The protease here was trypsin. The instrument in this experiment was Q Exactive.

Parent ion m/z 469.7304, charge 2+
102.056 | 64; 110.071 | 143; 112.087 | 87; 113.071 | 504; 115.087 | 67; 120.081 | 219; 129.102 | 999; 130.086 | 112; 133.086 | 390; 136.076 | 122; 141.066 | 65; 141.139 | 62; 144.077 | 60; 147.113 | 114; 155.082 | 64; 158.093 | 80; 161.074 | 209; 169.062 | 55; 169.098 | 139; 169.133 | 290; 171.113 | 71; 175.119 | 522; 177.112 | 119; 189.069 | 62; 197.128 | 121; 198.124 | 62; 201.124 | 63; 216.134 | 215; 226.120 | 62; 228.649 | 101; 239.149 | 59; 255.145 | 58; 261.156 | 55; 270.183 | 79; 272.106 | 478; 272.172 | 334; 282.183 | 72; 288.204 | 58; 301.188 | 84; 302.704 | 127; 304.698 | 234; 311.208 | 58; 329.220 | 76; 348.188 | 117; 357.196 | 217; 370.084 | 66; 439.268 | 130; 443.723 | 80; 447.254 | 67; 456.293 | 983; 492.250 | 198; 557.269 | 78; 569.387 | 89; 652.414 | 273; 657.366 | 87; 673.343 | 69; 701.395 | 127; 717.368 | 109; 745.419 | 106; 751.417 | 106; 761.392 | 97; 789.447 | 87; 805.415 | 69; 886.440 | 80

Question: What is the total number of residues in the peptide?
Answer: Length: 8 residues.

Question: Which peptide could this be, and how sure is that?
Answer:
1. GMT[Phospho]IPALR, probability 0.99

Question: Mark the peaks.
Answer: y1 = 175.119, y2 = 288.204, y4 = 456.293, y4++ = 228.649, b2 = 189.069, b3 = 370.084, y1-NH3 = 158.093, y4-NH3 = 439.268, y6-H3PO4 = 652.414, b3-H3PO4 = 272.106, a2 = 161.074, int(IPA) = 282.183, immonium R-NH3 = 112.087

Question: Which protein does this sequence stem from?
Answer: glutamate--tRNA ligase (NCU08894, Q1K698), residues 391 to 398.

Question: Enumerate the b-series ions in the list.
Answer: b2 and b3.

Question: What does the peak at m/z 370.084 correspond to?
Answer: The signal at m/z 370.084 corresponds to b3, namely the first 3 residues (GMT), charge 1+.